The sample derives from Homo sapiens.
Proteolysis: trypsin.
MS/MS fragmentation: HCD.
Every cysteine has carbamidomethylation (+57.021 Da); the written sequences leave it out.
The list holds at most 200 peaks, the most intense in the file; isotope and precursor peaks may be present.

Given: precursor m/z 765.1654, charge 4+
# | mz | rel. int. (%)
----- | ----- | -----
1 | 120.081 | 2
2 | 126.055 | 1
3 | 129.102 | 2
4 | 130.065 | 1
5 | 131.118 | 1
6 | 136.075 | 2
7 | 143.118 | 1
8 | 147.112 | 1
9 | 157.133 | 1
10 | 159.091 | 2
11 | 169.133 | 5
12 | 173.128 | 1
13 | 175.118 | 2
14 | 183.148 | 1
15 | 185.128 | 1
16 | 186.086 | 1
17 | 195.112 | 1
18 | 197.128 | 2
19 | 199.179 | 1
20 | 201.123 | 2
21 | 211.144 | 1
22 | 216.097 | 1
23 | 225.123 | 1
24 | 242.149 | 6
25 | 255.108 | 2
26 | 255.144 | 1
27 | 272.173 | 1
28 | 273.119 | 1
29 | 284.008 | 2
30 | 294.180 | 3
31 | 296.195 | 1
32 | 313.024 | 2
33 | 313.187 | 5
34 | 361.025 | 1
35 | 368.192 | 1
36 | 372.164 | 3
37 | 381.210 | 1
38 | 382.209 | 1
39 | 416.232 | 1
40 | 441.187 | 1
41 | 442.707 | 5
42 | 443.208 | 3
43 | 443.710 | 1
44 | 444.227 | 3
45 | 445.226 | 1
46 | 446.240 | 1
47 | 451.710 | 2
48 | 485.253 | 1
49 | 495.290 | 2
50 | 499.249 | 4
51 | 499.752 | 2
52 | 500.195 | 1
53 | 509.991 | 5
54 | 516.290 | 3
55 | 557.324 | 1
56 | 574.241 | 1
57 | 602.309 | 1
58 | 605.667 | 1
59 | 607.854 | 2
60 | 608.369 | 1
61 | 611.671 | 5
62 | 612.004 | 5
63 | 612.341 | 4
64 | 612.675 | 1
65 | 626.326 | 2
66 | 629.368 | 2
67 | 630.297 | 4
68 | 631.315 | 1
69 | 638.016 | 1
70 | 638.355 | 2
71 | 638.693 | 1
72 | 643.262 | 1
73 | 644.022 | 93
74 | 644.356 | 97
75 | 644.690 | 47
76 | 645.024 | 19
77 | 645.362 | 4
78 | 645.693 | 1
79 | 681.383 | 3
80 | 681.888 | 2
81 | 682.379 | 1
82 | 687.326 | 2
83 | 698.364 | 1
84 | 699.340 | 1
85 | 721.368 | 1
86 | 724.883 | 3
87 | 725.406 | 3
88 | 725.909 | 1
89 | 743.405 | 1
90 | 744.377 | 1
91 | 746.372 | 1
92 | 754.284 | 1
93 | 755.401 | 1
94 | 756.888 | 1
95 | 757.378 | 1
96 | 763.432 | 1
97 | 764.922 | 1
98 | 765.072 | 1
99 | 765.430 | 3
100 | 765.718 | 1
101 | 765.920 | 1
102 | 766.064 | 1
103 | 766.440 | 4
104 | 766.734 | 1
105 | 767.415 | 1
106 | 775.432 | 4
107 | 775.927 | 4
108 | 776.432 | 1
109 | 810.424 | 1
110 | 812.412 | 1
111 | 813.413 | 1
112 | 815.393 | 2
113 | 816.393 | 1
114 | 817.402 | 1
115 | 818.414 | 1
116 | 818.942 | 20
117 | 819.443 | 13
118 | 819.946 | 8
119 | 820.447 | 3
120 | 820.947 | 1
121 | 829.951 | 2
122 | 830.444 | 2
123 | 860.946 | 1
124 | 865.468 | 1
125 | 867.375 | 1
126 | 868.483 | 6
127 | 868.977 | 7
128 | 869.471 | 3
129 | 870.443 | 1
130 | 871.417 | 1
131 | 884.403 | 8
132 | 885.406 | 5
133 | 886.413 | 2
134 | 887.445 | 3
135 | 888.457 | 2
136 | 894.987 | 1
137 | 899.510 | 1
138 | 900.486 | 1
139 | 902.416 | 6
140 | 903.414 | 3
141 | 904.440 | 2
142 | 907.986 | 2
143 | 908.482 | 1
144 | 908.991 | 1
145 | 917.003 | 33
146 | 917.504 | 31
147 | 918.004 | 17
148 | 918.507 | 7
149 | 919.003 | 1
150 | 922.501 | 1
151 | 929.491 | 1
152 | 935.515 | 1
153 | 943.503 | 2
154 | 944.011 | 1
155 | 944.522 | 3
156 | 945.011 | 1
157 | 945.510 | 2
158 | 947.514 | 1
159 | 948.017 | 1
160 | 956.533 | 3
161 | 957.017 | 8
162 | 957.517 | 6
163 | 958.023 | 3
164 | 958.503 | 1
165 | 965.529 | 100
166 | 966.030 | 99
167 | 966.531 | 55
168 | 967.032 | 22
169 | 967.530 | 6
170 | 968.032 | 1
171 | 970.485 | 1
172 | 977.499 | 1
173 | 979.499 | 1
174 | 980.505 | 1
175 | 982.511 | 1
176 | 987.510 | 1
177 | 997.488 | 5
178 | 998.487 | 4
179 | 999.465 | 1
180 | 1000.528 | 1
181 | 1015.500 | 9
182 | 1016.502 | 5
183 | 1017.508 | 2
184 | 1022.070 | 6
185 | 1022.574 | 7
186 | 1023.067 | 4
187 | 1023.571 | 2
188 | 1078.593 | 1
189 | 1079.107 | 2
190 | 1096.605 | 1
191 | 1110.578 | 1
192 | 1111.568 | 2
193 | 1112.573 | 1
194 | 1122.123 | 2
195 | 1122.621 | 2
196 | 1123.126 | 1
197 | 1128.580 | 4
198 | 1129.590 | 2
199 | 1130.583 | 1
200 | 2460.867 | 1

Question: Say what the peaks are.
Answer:
175.118,y1
272.173,y2
516.290,y4
557.324,y10^2
607.854,y11^2
681.383,y12^2
775.432,y14^2
818.942,y15^2
868.483,y16^2
917.003,y17^2
611.671,y17^3
965.529,y18^2
644.022,y18^3
1022.070,y19^2
1122.123,y21^2
242.149,b2
313.187,b3
444.227,b4
687.326,b6
815.393,b7
902.416,b8
1015.500,b9
1128.580,b10
255.144,y2-NH3
810.424,y15-NH3^2
957.017,y18-NH3^2
225.123,b2-NH3
884.403,b8-H2O
997.488,b9-H2O
1110.578,b10-H2O
1111.568,b10-NH3
416.232,a4
987.510,a9
169.133,internal PV-CO
173.128,internal SL-CO
183.148,internal LP-CO
186.086,internal GQ
195.112,internal PP
197.128,internal PV
201.123,internal SL
211.144,internal LP
216.097,internal QS
255.108,internal GQS-H2O
273.119,internal GQS
294.180,internal PPV
372.164,internal WGQ
381.210,internal PPVS
120.081,F immonium
159.091,W immonium
445.226,b4 isotope
612.004,y17^3 isotope
612.341,y17^3 2nd isotope
612.675,y17^3 3rd isotope
644.356,y18^3 isotope
644.690,y18^3 2nd isotope
645.024,y18^3 3rd isotope
681.888,y12^2 isotope
775.927,y14^2 isotope
776.432,y14^2 2nd isotope
816.393,b7 isotope
817.402,b7 2nd isotope
819.443,y15^2 isotope
819.946,y15^2 2nd isotope
820.447,y15^2 3rd isotope
868.977,y16^2 isotope
869.471,y16^2 2nd isotope
885.406,b8-H2O isotope
886.413,b8-H2O 2nd isotope
903.414,b8 isotope
917.504,y17^2 isotope
918.004,y17^2 2nd isotope
918.507,y17^2 3rd isotope
957.517,y18-NH3^2 isotope
958.023,y18-NH3^2 2nd isotope
966.030,y18^2 isotope
966.531,y18^2 2nd isotope
967.032,y18^2 3rd isotope
998.487,b9-H2O isotope
1016.502,b9 isotope
1017.508,b9 2nd isotope
1022.574,y19^2 isotope
1023.067,y19^2 2nd isotope
1023.571,y19^2 3rd isotope
1112.573,b10-NH3 isotope
1122.621,y21^2 isotope
1123.126,y21^2 2nd isotope
1129.590,b10 isotope

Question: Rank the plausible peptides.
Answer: LQAMWGQSLLPPVSTSFTTGGLRIPFPR
Conf.: confident, 99%
Runners-up: none

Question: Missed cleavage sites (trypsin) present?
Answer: 1 missed: after R23.